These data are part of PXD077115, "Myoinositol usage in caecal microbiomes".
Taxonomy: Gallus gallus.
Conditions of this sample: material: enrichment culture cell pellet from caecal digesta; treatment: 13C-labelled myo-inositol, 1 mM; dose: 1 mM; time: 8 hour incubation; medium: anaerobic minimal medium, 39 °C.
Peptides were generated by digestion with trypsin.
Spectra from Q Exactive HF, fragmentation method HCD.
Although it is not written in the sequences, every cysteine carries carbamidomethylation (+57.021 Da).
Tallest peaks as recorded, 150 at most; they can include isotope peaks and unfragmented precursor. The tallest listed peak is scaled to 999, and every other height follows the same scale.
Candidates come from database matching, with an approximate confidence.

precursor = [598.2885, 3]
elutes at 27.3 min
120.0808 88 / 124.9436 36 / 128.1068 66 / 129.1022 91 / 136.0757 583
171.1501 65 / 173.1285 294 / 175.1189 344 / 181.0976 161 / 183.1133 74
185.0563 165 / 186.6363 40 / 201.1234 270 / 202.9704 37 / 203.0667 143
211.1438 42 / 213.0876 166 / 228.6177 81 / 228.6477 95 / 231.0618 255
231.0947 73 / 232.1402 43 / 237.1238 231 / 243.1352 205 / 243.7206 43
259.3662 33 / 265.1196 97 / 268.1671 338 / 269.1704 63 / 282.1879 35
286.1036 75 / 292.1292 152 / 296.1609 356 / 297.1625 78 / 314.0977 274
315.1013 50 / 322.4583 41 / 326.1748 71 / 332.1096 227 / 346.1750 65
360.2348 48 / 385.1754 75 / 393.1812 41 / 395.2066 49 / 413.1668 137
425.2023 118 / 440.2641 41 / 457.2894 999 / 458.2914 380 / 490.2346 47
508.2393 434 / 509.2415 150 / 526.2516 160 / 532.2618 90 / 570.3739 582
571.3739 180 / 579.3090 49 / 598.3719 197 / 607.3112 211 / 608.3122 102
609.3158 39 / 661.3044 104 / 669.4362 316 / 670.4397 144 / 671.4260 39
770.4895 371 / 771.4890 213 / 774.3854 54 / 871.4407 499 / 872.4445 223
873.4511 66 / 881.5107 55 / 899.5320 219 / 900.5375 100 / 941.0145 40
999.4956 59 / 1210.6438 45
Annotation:
136.0757 imm. Y
175.1189 y1
203.0667 a2
231.0618 b2
232.1402 y2
314.0977 b3-H2O
315.1013 b3-H2O M+1
332.1096 b3
395.2066 y3
413.1668 b4-H2O
532.2618 y4
661.3044 y5
774.3854 y6
871.4407 y7
872.4445 y7 M+1
873.4511 y7 M+2
999.4956 y8
Possible identities:
1) DDTVVTYQPLEHYGR [0.99]
Modifications: none; Error: +0.5 ppm; Share of listed intensity explained: 26%; Bonds covered: 10 of 14; Species: Gallus gallus; Neutral mass: 1791.844 Da; Order taken from the database: V4-Y7